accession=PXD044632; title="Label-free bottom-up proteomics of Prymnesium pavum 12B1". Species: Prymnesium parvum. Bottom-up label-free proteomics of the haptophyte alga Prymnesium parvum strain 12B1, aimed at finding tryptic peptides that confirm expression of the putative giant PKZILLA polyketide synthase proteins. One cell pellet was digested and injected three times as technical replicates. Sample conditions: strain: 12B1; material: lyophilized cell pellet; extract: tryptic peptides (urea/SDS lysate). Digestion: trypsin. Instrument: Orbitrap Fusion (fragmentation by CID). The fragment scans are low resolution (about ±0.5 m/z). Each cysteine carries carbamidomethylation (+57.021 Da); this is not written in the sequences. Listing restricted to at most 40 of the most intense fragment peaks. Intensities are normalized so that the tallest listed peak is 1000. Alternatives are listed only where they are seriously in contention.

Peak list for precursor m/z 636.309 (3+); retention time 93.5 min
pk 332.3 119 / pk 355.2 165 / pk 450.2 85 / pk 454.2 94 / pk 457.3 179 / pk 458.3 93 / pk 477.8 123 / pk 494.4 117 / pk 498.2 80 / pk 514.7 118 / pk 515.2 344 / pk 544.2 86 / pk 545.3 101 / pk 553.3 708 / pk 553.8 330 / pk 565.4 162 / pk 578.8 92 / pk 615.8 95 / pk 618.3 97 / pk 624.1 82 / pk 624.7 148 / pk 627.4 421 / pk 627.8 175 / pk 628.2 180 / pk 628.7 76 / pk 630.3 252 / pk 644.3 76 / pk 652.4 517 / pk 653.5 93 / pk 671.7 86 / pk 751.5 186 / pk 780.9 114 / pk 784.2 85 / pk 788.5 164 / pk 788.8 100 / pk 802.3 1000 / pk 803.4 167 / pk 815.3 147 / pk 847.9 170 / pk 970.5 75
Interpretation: APGSCETVPAGEVSAFLSK (90%)
PTMs: only the fixed ones; Molecular formula: C82H131N21O29S; Calculated mass: 1905.9142 Da; Explained intensity: 49%; Protein match: phosphoglycerate mutase (2,3-diphosphoglycerate-independent) (AB1Y20_001712, A0AB34KCV0); Observed mass: 1905.905 Da; Residues the ladder does not order: A1-V8, L17-K19
Ions assigned:
pk 332.3 119 "?" / pk 355.2 165 "?" / pk 450.2 85 "b9²⁺" / pk 454.2 94 "?" / pk 457.3 179 "?" / pk 458.3 93 "?" / pk 477.8 123 "?" / pk 494.4 117 "y4" / pk 498.2 80 "?" / pk 514.7 118 "b11²⁺" / pk 515.2 344 "?" / pk 544.2 86 "?" / pk 545.3 101 "?" / pk 553.3 708 "y11²⁺" / pk 553.8 330 "?" / pk 565.4 162 "y5" / pk 578.8 92 "b12²⁺" / pk 615.8 95 "?" / pk 618.3 97 "?" / pk 624.1 82 "?" / pk 624.7 148 "?" / pk 627.4 421 "?" / pk 627.8 175 "?" / pk 628.2 180 "?" / pk 628.7 76 "?" / pk 630.3 252 "parent-H2O³⁺" / pk 644.3 76 "y13-H2O²⁺" / pk 652.4 517 "y6" / pk 653.5 93 "?" / pk 671.7 86 "?" / pk 751.5 186 "y7" / pk 780.9 114 "b16²⁺" / pk 784.2 85 "?" / pk 788.5 164 "?" / pk 788.8 100 "?" / pk 802.3 1000 "b8" / pk 803.4 167 "b8 M+1" / pk 815.3 147 "?" / pk 847.9 170 "?" / pk 970.5 75 "b10"